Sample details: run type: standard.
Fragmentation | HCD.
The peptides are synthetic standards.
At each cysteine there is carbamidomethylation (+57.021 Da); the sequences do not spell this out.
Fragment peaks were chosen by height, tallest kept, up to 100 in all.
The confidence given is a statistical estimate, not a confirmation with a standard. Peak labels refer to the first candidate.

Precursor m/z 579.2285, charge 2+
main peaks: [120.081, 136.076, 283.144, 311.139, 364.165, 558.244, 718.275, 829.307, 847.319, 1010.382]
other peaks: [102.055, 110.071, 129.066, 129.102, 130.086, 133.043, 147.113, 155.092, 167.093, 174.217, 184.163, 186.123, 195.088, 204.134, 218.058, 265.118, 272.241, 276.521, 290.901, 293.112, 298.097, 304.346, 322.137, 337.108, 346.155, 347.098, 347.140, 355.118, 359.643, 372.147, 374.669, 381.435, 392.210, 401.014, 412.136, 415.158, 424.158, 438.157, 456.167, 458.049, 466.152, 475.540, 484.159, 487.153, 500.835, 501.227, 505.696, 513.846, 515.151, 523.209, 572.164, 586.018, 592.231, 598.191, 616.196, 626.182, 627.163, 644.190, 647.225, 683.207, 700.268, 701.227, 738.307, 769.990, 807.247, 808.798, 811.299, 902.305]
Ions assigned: [(147.113, "y1 +K"), (204.134, "y2 +G"), (364.165, "y3 +C"), (501.227, "y4 +H"), (558.244, "y5 +G"), (718.275, "y6 +C"), (359.643, "y6^2+"), (847.319, "y7 +E"), (424.158, "y7^2+"), (1010.382, "y8 +Y"), (505.696, "y8^2+"), (311.139, "b2 +FY"), (129.102, "y1-18"), (130.086, "y1-17"), (186.123, "y2-18"), (346.155, "y3-18"), (347.140, "y3-17"), (829.307, "y7-18"), (415.158, "y7-18^2+"), (283.144, "a2"), (167.093, "internal GH-28"), (195.088, "internal GH"), (218.058, "internal CG"), (265.118, "internal YE-28"), (293.112, "internal YE"), (298.097, "internal HC"), (355.118, "internal CGH"), (484.159, "internal ECGH"), (515.151, "internal CGHC"), (102.055, "Imm-E"), (110.071, "Imm-H"), (120.081, "Imm-F"), (133.043, "Imm-C(cam)"), (136.076, "Imm-Y")]
Ranked matches:
1) FYECGHCGK (high, 99%)
Modifications: only the fixed ones | Formula: C49H68N14O15S2 | Monoisotopic mass: 1156.4430 Da | Bonds covered: 8 of 8